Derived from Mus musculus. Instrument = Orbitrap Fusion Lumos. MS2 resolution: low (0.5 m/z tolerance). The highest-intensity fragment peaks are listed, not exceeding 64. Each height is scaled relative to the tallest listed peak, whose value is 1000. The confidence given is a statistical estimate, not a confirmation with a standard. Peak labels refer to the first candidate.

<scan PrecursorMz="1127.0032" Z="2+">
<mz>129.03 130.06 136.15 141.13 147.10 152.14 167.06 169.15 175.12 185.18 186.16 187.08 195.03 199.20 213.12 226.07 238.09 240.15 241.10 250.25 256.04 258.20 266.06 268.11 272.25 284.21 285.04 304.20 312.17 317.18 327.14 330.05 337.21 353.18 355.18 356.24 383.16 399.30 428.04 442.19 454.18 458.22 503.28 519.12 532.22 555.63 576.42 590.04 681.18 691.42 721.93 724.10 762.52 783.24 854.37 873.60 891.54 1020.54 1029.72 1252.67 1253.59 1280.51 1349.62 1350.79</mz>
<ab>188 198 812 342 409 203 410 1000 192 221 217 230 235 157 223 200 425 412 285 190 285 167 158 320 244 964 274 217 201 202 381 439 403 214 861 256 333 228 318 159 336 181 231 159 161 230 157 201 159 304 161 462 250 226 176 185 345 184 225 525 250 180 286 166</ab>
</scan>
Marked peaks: {"y1 +K": 147.10, "y3 +GL": 317.18, "y5 +GE": 503.28, "y8 +ATS": 762.52, "y9 +E": 891.54, "y10 +E": 1020.54, "b2 +DA": 187.08, "b3 +P": 284.21, "b4 +A": 355.18, "b5 +V": 454.18, "y1-17": 130.06, "y13-18": 1349.62, "b2-18": 169.15, "b3-18": 266.06, "b4-18": 337.21, "a3": 256.04, "y7 or b8-98": 691.42, "Imm-Y": 136.15, "b4 isotope": 356.24, "y13-18 isotope": 1350.79}
Sequence: DAPAVPS[+79.9663]APPSYEEATSGEGLK
Reliability: 70%
Other contenders: DAPAVPSAPPS[+79.9663]YEEATSGEGLK (25%)
The doubt is over which residue is modified.
Protein match: Protein lifeguard 2 (Faim2, Q8K097); Residues: 28-49